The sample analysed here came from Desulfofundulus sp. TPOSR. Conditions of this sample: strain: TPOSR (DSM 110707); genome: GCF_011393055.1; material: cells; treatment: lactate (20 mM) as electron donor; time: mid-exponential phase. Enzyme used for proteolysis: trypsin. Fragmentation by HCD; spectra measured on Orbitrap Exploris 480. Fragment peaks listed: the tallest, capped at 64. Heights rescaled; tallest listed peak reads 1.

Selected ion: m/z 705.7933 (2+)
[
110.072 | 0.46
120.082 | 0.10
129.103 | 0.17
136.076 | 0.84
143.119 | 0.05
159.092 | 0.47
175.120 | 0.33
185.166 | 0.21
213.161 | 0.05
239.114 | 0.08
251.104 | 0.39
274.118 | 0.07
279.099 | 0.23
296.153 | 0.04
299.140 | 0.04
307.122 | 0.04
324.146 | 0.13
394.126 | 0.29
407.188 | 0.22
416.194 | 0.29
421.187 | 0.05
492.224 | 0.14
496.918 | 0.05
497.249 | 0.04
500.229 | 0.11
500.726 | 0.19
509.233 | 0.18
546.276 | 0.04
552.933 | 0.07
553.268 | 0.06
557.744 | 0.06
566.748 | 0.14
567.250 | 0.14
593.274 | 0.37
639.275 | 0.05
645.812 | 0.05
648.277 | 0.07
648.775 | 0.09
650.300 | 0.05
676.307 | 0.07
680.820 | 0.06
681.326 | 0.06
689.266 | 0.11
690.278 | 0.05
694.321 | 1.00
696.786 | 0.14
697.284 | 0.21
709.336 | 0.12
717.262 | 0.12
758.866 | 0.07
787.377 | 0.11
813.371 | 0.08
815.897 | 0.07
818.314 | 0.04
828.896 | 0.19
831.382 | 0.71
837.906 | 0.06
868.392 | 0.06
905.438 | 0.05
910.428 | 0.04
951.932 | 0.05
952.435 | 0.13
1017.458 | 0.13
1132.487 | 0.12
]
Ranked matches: {"DYDWHTTAMDR": "99%"}
Mods: none
Elemental formula: C60H83N17O21S
Calculated monoisotopic mass: 1409.5670 Da
Explained intensity: 78%
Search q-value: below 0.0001
Fragment ions:
imm. H	110.072
imm. Y	136.076
imm. W	159.092
y1	175.120
internal-HT	239.114
a2	251.104
b2	279.099
internal-WH-CO	296.153
internal-WH	324.146
b3	394.126
y7-H2O^2	407.188
y7^2	416.194
y3	421.187
y4	492.224
y8-H2O^2	500.229
y8-NH3^2	500.726
y8^2	509.233
y9-H2O^2	557.744
y9^2	566.748
y9^2 isotope	567.250
y5	593.274
y10-H2O^2	639.275
y10^2	648.277
y10^2 isotope	648.775
y6-H2O	676.307
a5	689.266
y6	694.321
precursor-H2O^2	696.786
precursor-NH3^2	697.284
b5	717.262
y7-H2O	813.371
b6	818.314
y7	831.382
y8	1017.458
y9	1132.487